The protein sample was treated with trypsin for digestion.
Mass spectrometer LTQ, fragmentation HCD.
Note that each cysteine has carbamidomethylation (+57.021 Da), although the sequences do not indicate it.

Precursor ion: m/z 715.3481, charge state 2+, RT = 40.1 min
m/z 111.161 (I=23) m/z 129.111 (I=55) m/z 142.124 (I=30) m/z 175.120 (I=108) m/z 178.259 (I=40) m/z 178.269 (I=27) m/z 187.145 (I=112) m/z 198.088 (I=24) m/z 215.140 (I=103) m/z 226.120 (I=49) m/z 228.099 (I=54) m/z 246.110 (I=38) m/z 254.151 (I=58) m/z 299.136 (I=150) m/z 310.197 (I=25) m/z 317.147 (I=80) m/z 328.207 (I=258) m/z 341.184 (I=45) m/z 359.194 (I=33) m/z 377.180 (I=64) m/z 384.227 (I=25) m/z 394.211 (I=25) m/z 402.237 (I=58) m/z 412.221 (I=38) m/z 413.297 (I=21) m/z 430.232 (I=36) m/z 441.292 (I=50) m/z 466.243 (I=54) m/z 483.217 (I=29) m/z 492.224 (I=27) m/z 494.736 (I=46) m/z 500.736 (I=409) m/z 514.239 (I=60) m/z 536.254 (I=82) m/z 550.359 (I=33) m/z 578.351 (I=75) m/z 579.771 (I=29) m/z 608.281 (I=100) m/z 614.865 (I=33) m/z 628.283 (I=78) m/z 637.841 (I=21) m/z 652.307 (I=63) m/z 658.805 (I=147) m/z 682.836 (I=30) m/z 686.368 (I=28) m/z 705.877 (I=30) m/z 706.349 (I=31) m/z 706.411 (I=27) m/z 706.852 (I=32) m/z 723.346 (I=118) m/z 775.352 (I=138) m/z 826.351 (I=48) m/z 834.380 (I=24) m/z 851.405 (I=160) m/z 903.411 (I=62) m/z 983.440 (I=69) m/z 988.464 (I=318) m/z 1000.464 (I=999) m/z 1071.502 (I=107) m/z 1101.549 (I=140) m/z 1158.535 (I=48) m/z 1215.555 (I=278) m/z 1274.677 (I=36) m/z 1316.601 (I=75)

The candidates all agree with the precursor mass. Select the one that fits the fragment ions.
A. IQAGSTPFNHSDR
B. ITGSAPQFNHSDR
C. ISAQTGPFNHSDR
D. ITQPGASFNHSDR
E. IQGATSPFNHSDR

The answer is ITGSAPQFNHSDR, option B. Per candidate, the matched b and y ions number 7 for A, 19 for B, 9 for C, 10 for D and 7 for E.

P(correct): 99%
Peak labels: y1 (175.12) | y3 (377.18) | y4 (514.24) | y5 (628.28) | y6 (775.35) | y7 (903.41) | y8 (1000.46) | y8^2 (500.74) | y9 (1071.50) | y9^2 (536.25) | y10 (1158.54) | y10^2 (579.77) | y11 (1215.56) | y11^2 (608.28) | y12 (1316.60) | y12^2 (658.81) | b2 (215.14) | b4 (359.19) | b5 (430.23) | y8-17 (983.44) | y8-17^2 (492.22) | b3-18 (254.15) | b4-18 (341.18) | b5-18 (412.22) | a2 (187.15) | a5 (402.24) | precursor-18^2 (706.35) | internal-PQ (226.12) | internal-TGS-18 (228.10) | internal-TGS (246.11) | internal-TGSA (317.15) | precursor-18^2 13C (706.85)